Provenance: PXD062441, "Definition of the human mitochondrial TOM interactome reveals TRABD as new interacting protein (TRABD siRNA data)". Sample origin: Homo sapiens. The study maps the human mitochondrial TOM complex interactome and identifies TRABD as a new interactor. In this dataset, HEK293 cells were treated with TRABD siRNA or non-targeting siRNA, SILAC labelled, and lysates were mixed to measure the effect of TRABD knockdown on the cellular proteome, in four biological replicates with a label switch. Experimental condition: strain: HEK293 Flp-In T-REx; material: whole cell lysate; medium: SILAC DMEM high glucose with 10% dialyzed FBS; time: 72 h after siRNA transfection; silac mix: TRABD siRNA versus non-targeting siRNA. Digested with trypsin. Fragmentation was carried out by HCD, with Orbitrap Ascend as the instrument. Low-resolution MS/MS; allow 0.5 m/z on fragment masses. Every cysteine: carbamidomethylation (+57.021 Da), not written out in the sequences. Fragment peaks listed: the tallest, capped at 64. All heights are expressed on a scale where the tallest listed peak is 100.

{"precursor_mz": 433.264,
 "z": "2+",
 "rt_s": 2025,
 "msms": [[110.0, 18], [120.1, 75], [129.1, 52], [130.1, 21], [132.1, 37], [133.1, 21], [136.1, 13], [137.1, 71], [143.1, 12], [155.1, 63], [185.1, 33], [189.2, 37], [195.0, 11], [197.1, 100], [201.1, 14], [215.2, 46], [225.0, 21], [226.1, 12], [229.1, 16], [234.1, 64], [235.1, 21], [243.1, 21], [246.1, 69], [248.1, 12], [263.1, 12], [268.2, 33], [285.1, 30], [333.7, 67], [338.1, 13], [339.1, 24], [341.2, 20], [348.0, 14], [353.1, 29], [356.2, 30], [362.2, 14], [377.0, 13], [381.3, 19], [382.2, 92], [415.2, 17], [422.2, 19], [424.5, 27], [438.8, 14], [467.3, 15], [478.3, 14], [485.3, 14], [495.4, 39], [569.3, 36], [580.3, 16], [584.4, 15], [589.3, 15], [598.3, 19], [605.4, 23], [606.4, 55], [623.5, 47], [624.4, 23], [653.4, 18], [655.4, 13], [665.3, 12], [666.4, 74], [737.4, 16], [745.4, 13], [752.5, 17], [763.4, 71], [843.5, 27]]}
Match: EIQNLIK[Label:13C(6)15N(2)]
How sure: 0.50
Other candidates: ELQNLLK[Label:13C(6)15N(2)] (confidence 0.50)
The I/L forms fit the peaks equally well.
Observed mass: 864.513 Da
Identified fragments (top candidate):
y(1): 155.1
y(2): 268.2
y(3): 381.3
y(4): 495.4
y(5): 623.5
b(2): 243.1
b(4): 485.3
b(5): 598.3
y(1)-18: 137.1
y(4)-17: 478.3
b(2)-18: 225.0
b(3)-18: 353.1
b(4)-18: 467.3
b(5)-18: 580.3
a(2): 215.2
prec-18(2+): 424.5
y(5) iso1: 624.4